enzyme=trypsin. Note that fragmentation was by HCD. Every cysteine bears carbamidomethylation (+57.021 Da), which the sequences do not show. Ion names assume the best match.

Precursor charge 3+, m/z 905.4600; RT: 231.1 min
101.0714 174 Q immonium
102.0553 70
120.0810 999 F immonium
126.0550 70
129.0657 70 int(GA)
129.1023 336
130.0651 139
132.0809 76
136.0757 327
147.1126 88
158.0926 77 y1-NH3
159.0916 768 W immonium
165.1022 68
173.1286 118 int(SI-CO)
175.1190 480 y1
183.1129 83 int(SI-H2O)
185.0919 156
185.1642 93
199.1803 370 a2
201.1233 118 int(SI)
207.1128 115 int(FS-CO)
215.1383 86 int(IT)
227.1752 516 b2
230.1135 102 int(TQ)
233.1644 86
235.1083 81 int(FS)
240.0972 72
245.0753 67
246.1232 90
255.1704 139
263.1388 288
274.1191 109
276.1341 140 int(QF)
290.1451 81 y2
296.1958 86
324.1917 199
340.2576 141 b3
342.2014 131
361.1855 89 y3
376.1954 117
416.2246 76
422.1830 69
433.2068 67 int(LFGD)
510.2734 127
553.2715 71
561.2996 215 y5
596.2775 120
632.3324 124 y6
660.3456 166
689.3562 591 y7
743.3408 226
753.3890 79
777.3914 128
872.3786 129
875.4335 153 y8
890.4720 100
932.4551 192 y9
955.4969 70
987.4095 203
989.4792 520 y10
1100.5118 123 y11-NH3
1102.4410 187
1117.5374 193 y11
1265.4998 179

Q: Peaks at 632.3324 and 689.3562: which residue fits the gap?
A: The separation is 57.0238, consistent with glycine (G) at residue mass 57.0215.

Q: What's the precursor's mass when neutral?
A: 2713.358 Da = 3 × (m/z − 1.00728).

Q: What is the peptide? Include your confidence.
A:
* LLLFGDSITQFSFQQGGWGASLADR [99%]

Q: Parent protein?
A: Isoamyl acetate-hydrolyzing esterase 1 homolog (IAH1, Q2TAA2), residues 18 to 42.

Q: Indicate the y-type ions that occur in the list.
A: y1, y2, y3, y5, y6, y7, y8, y9, y10 and y11.